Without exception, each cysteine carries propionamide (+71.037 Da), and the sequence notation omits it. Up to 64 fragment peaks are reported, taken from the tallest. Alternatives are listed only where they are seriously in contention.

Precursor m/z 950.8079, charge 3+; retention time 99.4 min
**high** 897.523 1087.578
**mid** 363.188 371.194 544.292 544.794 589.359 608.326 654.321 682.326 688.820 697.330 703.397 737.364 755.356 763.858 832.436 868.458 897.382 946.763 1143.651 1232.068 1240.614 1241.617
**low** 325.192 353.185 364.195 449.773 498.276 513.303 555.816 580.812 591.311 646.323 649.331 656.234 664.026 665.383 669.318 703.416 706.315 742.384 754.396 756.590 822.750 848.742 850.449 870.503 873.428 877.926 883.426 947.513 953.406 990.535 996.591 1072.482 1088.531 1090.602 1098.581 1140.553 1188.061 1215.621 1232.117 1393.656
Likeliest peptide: EQIPWTLIDFYDNQPCINLIESK - good, 90%
PTMs: only the fixed ones
Error: +2.6 ppm
Share of listed intensity explained: 38%
Protein match: Unconventional myosin-Va (MYO5A, Q9Y4I1)
Residues: 480-502
Species: Homo sapiens
Matched peaks: b3-H2O+ at 353.185, y3+ at 363.188, b3+ at 371.194, internal-IPWT at 498.276, y9++ at 544.292, y5+ at 589.359, y10++ at 608.326, b5+ at 654.321, y6+ at 703.397, b6-H2O+ at 737.364, b7-H2O+ at 850.449, b7+ at 868.458, y14++ at 877.926, y8+ at 990.535, y9+ at 1087.578, y10+ at 1215.621, y20-NH3++ at 1232.117, y20++ at 1240.614

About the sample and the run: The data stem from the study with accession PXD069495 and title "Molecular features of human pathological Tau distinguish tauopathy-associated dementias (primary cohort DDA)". Organism of origin: Homo sapiens. Experimental condition: material: cerebral cortex; clinical group: chronic traumatic encephalopathy; extract: sarkosyl-insoluble fraction. Proteolysis: trypsin. Instrument for these spectra: timsTOF Pro.